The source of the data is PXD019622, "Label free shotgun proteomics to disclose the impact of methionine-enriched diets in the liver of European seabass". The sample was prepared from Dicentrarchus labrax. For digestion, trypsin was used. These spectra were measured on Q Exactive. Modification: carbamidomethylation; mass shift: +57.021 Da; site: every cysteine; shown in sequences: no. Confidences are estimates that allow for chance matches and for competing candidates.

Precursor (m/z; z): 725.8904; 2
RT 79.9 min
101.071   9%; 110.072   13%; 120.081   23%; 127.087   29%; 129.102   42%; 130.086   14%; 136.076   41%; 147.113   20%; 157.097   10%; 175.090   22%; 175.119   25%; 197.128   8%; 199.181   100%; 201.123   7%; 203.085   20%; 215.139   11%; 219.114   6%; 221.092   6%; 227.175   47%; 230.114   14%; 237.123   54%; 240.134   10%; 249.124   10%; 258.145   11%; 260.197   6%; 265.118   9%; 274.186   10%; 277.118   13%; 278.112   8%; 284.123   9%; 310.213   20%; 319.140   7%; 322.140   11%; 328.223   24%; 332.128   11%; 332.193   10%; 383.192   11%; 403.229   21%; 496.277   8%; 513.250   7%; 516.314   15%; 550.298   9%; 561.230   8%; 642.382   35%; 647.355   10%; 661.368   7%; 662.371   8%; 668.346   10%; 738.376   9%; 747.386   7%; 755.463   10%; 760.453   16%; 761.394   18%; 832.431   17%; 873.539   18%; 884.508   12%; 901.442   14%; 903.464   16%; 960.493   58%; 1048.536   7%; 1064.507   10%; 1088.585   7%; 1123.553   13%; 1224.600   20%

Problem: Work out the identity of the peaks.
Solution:
- 101.071: immonium Q
- 129.102: y1-H2O
- 130.086: y1-NH3
- 136.076: immonium Y
- 147.113: y1
- 197.128: internal-IT-H2O
- 199.181: a2
- 215.139: internal-IT
- 221.092: internal-YG
- 227.175: b2
- 237.123: internal-TY-CO
- 258.145: y2-NH3
- 265.118: internal-TY
- 310.213: b3-H2O
- 322.140: internal-TYG
- 328.223: b3
- 332.193: y3
- 403.229: y4
- 516.314: y5
- 647.355: y6
- 761.394: y7
- 832.431: y8
- 903.464: y9
- 960.493: y10
- 1123.553: y11
- 1224.600: y12

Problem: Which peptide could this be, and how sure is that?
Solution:
#1 LITYGAANMLAGQK (confidence 99%)

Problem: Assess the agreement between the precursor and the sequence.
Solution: theoretical_mz=725.8898; error=+0.9 ppm.